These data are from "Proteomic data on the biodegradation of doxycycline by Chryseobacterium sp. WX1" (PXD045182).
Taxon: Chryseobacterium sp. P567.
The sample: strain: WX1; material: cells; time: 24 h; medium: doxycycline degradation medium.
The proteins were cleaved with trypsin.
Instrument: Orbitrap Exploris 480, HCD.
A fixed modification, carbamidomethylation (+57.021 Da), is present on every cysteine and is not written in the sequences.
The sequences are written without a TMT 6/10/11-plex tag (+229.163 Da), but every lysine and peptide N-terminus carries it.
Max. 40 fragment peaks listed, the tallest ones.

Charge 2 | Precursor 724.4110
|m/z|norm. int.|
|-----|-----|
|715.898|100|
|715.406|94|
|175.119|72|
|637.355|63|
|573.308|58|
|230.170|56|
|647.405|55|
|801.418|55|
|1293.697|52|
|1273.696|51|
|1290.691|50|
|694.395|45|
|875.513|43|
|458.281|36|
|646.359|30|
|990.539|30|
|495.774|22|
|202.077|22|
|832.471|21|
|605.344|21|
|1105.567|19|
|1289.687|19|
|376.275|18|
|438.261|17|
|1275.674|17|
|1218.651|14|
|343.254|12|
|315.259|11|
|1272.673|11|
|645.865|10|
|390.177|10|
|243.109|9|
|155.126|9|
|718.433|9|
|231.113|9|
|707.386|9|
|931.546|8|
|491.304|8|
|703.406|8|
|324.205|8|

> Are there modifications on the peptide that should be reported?
Yes, the peptide carries deamidation on N2.

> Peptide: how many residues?
The peptide has 8 residues.

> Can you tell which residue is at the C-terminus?
R, that is, arginine.

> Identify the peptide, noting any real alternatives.
LN[Deamidated]DIDKDR - 0.98

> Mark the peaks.
y1+ = 175.119, intact tag = 230.170, a1+ = 315.259, b1+ = 343.254, y5++ = 438.261, b2+ = 458.281, y6++ = 495.774, b3+ = 573.308, b7++ = 637.355, y3+ = 647.405, precursor-H2O++ = 715.406, precursor-NH3++ = 715.898, b5+ = 801.418, y5+ = 875.513, y6+ = 990.539, y7+ = 1105.567, b7+ = 1273.696